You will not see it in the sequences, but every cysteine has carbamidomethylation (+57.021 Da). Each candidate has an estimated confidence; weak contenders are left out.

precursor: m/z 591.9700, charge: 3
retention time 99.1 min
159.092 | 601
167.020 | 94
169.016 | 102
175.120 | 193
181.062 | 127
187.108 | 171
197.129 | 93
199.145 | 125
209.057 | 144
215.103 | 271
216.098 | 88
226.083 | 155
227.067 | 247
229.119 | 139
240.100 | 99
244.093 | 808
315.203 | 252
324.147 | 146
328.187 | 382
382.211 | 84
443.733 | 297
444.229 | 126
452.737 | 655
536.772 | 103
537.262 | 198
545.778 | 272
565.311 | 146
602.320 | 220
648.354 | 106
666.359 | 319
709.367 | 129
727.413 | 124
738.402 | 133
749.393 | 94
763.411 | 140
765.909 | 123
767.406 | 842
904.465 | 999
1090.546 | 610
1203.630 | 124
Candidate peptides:
#1 DQLDVLWHTTNLYR - 0.99
Formula: C80H120N22O24 | Monoisotopic mass: 1772.8846 Da | Matched intensity: 84% | Source protein: Alanine--glyoxylate aminotransferase 2, mitochondrial (A0A8R1WNA8) | Location: 102-115
Ion assignments:
- 159.092: imm. W
- 175.120: y1
- 187.108: int(DV-CO)
- 215.103: int(DV)
- 216.098: a2
- 226.083: b2-H2O
- 227.067: b2-NH3
- 229.119: int(LD)
- 244.093: b2
- 324.147: int(WH)
- 328.187: int(LDV)
- 443.733: y7-H2O²⁺
- 452.737: y7²⁺
- 536.772: y8-H2O²⁺
- 537.262: y8-NH3²⁺
- 545.778: y8²⁺
- 565.311: y4
- 602.320: y9²⁺
- 648.354: y5-H2O
- 666.359: y5
- 709.367: y11²⁺
- 749.393: y6-H2O
- 765.909: y12²⁺
- 767.406: y6
- 904.465: y7
- 1090.546: y8
- 1203.630: y9

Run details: The biological material was derived from Bombyx mori. Experimental condition: material: whole animal; time: pupa, day 3 post-pupation; stage: pupa. Proteolysis was carried out with trypsin. The spectra come from Orbitrap Exploris 480, and fragmentation was by HCD.